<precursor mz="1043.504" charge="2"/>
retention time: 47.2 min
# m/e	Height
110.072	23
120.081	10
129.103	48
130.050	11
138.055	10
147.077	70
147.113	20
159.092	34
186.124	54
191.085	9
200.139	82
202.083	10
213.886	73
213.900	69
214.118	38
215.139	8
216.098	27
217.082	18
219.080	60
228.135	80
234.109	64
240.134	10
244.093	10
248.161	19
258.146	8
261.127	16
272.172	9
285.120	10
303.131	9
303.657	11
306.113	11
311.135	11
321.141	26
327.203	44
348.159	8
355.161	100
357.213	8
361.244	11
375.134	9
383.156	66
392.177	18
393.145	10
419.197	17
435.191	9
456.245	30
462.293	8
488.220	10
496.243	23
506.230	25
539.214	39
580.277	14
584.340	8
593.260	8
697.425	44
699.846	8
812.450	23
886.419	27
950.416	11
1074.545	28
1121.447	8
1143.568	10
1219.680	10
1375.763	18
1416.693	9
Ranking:
#1 NIVEKIDFDSVSSIM[Oxidation]ASSQ | 99%
Explained intensity: 44%; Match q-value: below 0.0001; Protein: Eukaryotic translation initiation factor 3 subunit K (EIF3K, Q9UBQ5); Taxon: Homo sapiens; Neutral mass: 2084.993 Da; Stretches of unproven order: N1-I2, F8-D9, S10-I14
Labelled peaks: y1 147.077, y2 234.109, y3 321.141, y4 392.177, y5 539.214, b2 228.135, b3 327.203, b4 456.245, b5 584.340, b6 697.425, b7 812.450, b9 1074.545, y1-NH3 130.050, y2-H2O 216.098, y2-NH3 217.082, y3-H2O 303.131, b10-H2O 1143.568, b13-H2O 1416.693, a2 200.139, int(M[Oxidation]AS) 306.113, int(SIM[Oxidation]) 348.159, int(VEK) 357.213, int(M[Oxidation]ASS) 393.145, int(SIM[Oxidation]A) 419.197, int(SSIM[Oxidation]) 435.191, imm(F) 120.081

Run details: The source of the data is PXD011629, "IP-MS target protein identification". Sample conditions: material: SDS-PAGE gel band of immunoprecipitate; treatment: immunoprecipitation with monoclonal antibody; extract: antibody pull-down, in-gel digest. The digesting enzyme was trypsin. Fragmentation type: HCD.